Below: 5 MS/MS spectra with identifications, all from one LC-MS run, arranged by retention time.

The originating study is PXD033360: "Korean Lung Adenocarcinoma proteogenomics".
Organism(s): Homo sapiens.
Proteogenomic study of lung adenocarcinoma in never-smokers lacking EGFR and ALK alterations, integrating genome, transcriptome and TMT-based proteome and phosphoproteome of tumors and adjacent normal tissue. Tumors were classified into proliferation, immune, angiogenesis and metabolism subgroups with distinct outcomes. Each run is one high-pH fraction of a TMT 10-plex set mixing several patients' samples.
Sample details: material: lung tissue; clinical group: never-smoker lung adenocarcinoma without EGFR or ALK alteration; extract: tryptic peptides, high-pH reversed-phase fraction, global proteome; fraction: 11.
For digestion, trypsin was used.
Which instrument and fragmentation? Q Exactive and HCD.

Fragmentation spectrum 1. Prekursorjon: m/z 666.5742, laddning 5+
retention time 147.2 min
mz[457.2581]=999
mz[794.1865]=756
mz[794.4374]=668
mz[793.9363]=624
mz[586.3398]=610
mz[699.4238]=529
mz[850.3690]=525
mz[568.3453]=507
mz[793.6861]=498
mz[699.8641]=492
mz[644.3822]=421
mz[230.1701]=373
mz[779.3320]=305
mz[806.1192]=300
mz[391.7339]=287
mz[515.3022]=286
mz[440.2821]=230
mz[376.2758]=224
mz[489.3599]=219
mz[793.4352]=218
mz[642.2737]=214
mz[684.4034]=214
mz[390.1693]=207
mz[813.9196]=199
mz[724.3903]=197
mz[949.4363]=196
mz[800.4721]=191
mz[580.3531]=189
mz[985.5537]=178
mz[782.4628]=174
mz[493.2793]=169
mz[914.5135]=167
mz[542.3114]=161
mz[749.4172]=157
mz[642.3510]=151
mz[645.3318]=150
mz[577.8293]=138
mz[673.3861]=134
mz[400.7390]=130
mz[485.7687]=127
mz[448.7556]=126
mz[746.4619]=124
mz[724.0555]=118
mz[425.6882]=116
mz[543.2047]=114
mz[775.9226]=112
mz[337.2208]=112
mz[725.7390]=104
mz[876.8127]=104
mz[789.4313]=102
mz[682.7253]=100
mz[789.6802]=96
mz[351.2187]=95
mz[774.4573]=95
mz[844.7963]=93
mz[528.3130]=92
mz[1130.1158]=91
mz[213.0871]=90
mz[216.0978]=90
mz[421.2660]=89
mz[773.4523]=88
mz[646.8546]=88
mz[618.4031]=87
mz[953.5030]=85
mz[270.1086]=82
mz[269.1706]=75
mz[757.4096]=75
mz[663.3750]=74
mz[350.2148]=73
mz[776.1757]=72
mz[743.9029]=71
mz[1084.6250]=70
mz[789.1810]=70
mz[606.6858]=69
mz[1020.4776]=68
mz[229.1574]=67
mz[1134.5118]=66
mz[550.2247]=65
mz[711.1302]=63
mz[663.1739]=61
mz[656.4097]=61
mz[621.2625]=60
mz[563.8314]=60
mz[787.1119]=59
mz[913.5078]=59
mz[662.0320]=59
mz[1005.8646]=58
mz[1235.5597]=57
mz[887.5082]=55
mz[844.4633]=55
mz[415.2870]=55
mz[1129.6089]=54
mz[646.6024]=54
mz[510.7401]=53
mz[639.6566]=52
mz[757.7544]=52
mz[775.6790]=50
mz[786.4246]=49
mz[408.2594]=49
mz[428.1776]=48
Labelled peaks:
| m/z | ion |
|---|---|
| 376.2758 | y1 |
| 489.3599 | y2 |
| 618.4031 | y3 |
| 746.4619 | y4 |
| 580.3531 | y8^2+ |
| 673.3861 | y10^2+ |
| 568.3453 | y11^3+ |
| 606.6858 | y12^3+ |
| 644.3822 | y13^3+ |
| 682.7253 | y14^3+ |
| 725.7390 | y15^3+ |
| 749.4172 | y16^3+ |
| 787.1119 | y17^3+ |
| 806.1192 | y18^3+ |
| 844.4633 | y19^3+ |
| 876.8127 | y20^3+ |
| 229.1574 | b2^2+ |
| 351.2187 | b4^2+ |
| 913.5078 | b6 |
| 457.2581 | b6^2+ |
| 485.7687 | b7^2+ |
| 542.3114 | b8^2+ |
| 577.8293 | b9^2+ |
| 642.3510 | b10^2+ |
| 699.8641 | b11^2+ |
| 813.9196 | b13^2+ |
| 662.0320 | b14^3+ |
| 724.0555 | b16^3+ |
| 440.2821 | b2-17 |
| 269.1706 | b3-17^2+ |
| 684.4034 | b4-17 |
| 953.5030 | b7-17 |
| 663.1739 | parent-17^5+ |
| 270.1086 | internal PDG |
| 230.1701 | tag ion |
| 663.3750 | parent-17^5+ iso1 |
| 724.3903 | b16^3+ iso1 |
| 844.7963 | y19^3+ iso1 |
Ranked matches:
1) (+229.16)-ARPFPDGLAEDIDK(+229.16)GEVSARQELK(+229.16): 0.99
Intensity explained: 41%

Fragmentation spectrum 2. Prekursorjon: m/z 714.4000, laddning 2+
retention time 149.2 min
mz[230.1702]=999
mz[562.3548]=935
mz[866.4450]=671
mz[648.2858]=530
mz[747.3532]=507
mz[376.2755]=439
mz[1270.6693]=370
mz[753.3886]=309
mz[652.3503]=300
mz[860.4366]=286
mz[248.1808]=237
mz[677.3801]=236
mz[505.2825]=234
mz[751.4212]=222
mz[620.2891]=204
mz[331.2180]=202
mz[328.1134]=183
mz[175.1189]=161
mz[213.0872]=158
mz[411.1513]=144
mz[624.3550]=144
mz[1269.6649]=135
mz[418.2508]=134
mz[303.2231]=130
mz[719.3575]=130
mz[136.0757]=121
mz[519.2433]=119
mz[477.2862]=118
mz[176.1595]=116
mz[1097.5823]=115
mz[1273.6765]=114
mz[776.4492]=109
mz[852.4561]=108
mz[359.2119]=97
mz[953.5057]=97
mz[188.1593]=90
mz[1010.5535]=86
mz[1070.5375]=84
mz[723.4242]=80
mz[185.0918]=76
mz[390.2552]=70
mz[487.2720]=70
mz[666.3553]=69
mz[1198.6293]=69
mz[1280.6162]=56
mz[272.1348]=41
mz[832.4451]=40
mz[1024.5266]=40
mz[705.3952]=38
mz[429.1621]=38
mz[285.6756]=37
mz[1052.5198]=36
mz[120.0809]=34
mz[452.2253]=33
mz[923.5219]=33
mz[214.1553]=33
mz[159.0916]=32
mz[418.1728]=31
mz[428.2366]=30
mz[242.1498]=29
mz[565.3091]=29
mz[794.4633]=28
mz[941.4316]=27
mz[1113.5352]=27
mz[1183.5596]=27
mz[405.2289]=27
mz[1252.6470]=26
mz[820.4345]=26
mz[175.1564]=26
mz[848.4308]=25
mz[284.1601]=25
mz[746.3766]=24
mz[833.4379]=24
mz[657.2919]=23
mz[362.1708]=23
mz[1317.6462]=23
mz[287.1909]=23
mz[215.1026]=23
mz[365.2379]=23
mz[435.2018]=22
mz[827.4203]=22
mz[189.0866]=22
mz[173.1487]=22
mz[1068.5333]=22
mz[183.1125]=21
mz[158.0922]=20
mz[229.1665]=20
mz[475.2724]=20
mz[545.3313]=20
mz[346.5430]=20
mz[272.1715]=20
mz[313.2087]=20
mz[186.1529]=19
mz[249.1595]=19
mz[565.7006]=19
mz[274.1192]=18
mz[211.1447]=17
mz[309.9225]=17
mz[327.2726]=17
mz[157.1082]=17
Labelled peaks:
| m/z | ion |
|---|---|
| 376.2755 | y1 |
| 562.3548 | y2 |
| 677.3801 | y3 |
| 776.4492 | y4 |
| 923.5219 | y5 |
| 1010.5535 | y6 |
| 1097.5823 | y7 |
| 331.2180 | b1 |
| 418.2508 | b2 |
| 505.2825 | b3 |
| 652.3503 | b4 |
| 751.4212 | b5 |
| 866.4450 | b6 |
| 1052.5198 | b7 |
| 545.3313 | y2-17 |
| 487.2720 | b3-18 |
| 848.4308 | b6-18 |
| 303.2231 | a1 |
| 390.2552 | a2 |
| 477.2862 | a3 |
| 624.3550 | a4 |
| 723.4242 | a5 |
| 1024.5266 | a7 |
| 705.3952 | parent-18^2+ |
| 362.1708 | internal FVD |
| 120.0809 | F immonium |
| 159.0916 | W immonium |
| 230.1702 | tag ion |
Ranked matches:
1) (+229.16)-TSSFVDWK(+229.16): 0.99
Intensity explained: 49%

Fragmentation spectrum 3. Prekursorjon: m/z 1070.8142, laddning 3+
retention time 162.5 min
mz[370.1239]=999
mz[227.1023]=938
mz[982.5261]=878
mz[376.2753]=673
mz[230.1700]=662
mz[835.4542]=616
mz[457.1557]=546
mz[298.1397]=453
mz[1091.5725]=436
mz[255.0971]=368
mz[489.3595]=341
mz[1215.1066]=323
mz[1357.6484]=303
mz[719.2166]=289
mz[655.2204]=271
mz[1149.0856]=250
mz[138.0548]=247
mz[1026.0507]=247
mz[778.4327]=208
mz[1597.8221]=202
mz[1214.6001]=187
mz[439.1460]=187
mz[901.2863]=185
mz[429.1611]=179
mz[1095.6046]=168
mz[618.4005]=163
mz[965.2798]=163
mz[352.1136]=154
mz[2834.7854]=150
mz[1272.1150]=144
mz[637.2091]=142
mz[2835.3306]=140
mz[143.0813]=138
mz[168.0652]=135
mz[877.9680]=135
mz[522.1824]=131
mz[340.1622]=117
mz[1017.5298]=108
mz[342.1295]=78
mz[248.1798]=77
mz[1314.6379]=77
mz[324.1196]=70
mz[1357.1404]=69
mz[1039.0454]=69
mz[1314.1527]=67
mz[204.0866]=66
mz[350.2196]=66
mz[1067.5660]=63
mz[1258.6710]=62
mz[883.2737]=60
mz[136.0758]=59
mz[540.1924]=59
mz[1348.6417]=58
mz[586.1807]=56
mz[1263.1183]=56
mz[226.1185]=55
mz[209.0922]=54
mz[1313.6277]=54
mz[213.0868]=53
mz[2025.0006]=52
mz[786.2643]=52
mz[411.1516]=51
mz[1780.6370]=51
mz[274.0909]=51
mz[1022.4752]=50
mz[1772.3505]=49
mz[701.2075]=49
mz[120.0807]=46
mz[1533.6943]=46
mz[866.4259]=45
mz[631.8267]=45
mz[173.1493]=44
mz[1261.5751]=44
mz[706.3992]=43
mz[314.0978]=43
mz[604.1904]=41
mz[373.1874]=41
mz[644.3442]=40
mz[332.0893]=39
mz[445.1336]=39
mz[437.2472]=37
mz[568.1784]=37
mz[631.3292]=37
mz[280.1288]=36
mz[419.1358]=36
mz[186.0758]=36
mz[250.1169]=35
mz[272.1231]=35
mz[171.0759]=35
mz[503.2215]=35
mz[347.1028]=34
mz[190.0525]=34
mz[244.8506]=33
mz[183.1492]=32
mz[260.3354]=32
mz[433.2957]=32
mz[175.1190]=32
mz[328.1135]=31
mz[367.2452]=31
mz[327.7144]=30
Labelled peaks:
| m/z | ion |
|---|---|
| 376.2753 | y1 |
| 489.3595 | y2 |
| 618.4005 | y3 |
| 778.4327 | y4 |
| 835.4542 | y5 |
| 982.5261 | y6 |
| 1095.6046 | y7 |
| 1258.6710 | y8 |
| 1597.8221 | y11 |
| 1026.0507 | y15^2+ |
| 1091.5725 | y16^2+ |
| 1149.0856 | y17^2+ |
| 1214.6001 | y18^2+ |
| 1272.1150 | y19^2+ |
| 190.0525 | b1 |
| 1017.5298 | y15-17^2+ |
| 1263.1183 | y19-18^2+ |
| 255.0971 | b2-64 |
| 370.1239 | b3-64 |
| 457.1557 | b4-64 |
| 604.1904 | b5-64 |
| 719.2166 | b6-64 |
| 965.2798 | b8-64 |
| 340.1622 | internal PQN |
| 347.1028 | internal GC(+57.02)E |
| 367.2452 | internal PLR |
| 503.2215 | internal PQNY |
| 706.3992 | internal PLRPQN |
| 120.0807 | F immonium |
| 136.0758 | Y immonium |
| 230.1700 | tag ion |
| 1215.1066 | y18^2+ iso1 |
Ranked matches:
1) (+42.01)-M(+15.99)EDSM(+15.99)DMDMSPLRPQNYLFGC(+57.02)ELK(+229.16): 0.90
Intensity explained: 57%

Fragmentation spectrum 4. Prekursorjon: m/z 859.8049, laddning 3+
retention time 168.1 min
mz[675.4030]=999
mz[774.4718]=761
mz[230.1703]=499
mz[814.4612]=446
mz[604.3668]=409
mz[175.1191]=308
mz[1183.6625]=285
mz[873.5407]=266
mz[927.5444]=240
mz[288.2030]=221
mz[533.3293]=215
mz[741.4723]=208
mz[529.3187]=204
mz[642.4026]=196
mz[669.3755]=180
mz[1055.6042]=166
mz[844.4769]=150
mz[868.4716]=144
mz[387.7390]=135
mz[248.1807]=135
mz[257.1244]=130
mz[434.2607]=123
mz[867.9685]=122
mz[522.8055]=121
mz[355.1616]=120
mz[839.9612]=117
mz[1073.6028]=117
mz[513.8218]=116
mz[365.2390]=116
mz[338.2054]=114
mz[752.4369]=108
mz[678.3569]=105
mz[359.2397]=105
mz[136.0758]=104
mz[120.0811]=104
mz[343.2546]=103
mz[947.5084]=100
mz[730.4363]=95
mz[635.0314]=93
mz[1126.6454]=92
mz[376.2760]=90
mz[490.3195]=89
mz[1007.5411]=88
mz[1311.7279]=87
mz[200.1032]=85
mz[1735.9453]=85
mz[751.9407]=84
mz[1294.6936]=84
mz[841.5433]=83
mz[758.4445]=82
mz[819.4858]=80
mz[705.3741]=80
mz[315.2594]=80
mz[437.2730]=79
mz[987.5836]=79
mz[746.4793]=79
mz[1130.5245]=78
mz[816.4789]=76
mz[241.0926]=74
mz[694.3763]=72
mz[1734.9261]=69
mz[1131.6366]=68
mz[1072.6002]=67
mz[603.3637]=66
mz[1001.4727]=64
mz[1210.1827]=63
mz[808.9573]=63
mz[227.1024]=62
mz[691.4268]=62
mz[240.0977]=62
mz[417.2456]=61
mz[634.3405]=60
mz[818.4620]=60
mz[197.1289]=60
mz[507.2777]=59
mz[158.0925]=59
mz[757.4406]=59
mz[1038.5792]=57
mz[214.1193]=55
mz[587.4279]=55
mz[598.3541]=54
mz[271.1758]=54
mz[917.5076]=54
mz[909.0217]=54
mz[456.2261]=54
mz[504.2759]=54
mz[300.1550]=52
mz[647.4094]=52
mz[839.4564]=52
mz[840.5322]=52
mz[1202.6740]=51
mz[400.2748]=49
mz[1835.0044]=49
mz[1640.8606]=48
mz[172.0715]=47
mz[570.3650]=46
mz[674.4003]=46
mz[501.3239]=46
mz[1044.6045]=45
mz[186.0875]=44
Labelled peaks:
| m/z | ion |
|---|---|
| 175.1191 | y1 |
| 288.2030 | y2 |
| 359.2397 | y3 |
| 603.3637 | y5 |
| 434.2607 | b2 |
| 533.3293 | b3 |
| 604.3668 | b4 |
| 675.4030 | b5 |
| 774.4718 | b6 |
| 873.5407 | b7 |
| 987.5836 | b8 |
| 1044.6045 | b9 |
| 1131.6366 | b10 |
| 1202.6740 | b11 |
| 158.0925 | y1-17 |
| 271.1758 | y2-17 |
| 757.4406 | y7-64 |
| 814.4612 | y8-64 |
| 927.5444 | y9-64 |
| 1055.6042 | y10-64 |
| 1126.6454 | y11-64 |
| 1183.6625 | y12-64 |
| 1311.7279 | y13-64 |
| 1640.8606 | y17-64 |
| 647.4094 | a5 |
| 746.4793 | a6 |
| 257.1244 | internal AQG |
| 120.0811 | F immonium |
| 230.1703 | tag ion |
Ranked matches:
1) (+229.16)-GFVAAVVNGSAQGAQIGAM(+15.99)LMAIR: 0.85
2) something else: 0.15
Intensity explained: 50%

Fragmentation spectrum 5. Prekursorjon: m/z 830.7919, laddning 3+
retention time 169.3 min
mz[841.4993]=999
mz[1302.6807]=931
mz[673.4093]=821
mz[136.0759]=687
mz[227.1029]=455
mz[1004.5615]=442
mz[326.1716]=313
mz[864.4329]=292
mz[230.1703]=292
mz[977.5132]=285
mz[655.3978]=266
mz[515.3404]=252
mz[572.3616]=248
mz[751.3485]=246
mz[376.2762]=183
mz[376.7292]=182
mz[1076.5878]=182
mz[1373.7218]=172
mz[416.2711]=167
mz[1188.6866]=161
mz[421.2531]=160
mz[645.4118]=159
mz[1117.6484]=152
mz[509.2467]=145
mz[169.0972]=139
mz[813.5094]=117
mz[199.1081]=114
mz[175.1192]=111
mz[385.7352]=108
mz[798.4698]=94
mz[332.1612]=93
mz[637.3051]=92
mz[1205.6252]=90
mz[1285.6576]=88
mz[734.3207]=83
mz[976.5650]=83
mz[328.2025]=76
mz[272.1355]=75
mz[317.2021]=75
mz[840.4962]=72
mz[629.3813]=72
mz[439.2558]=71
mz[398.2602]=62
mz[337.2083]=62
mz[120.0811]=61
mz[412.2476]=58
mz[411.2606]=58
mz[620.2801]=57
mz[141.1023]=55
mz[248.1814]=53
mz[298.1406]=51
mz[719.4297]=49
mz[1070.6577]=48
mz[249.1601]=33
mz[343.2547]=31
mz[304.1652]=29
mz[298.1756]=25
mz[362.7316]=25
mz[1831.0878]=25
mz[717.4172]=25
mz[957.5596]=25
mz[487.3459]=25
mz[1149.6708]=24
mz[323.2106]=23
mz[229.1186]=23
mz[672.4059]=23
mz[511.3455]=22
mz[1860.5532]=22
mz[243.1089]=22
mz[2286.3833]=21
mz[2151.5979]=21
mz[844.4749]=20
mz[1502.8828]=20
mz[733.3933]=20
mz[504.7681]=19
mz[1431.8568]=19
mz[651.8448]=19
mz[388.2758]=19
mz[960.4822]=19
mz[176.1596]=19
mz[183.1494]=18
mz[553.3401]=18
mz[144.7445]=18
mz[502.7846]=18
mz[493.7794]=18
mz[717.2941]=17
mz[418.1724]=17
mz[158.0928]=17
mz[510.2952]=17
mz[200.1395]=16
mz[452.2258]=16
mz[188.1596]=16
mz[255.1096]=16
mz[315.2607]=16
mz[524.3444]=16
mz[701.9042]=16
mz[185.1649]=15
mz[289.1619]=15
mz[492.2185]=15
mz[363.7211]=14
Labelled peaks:
| m/z | ion |
|---|---|
| 175.1192 | y1 |
| 289.1619 | y2 |
| 452.2258 | y3 |
| 509.2467 | y4 |
| 637.3051 | y5 |
| 751.3485 | y6 |
| 864.4329 | y7 |
| 977.5132 | y8 |
| 1076.5878 | y9 |
| 1205.6252 | y10 |
| 1302.6807 | y11 |
| 651.8448 | y11^2+ |
| 1373.7218 | y12 |
| 317.2021 | b1 |
| 416.2711 | b2 |
| 515.3404 | b3 |
| 572.3616 | b4 |
| 673.4093 | b5 |
| 841.4993 | b7 |
| 1004.5615 | b8 |
| 1117.6484 | b9 |
| 1188.6866 | b10 |
| 158.0928 | y1-17 |
| 272.1355 | y2-17 |
| 492.2185 | y4-17 |
| 620.2801 | y5-17 |
| 734.3207 | y6-17 |
| 960.4822 | y8-17 |
| 1285.6576 | y11-17 |
| 398.2602 | b2-18 |
| 655.3978 | b5-18 |
| 388.2758 | a2 |
| 487.3459 | a3 |
| 645.4118 | a5 |
| 813.5094 | a7 |
| 976.5650 | a8 |
| 141.1023 | internal PA-28 |
| 169.0972 | internal PA |
| 199.1081 | internal TP |
| 227.1029 | internal PE |
| 229.1186 | internal EV |
| 243.1089 | internal NQ |
| 298.1406 | internal APE |
| 326.1716 | internal PEV |
| 332.1612 | internal PAY |
| 439.2558 | internal PEVL |
| 136.0759 | Y immonium |
| 230.1703 | tag ion |
Ranked matches:
1) (+229.16)-SVVGTPAYLAPEVLLNQGYNR: 0.99
Intensity explained: 82%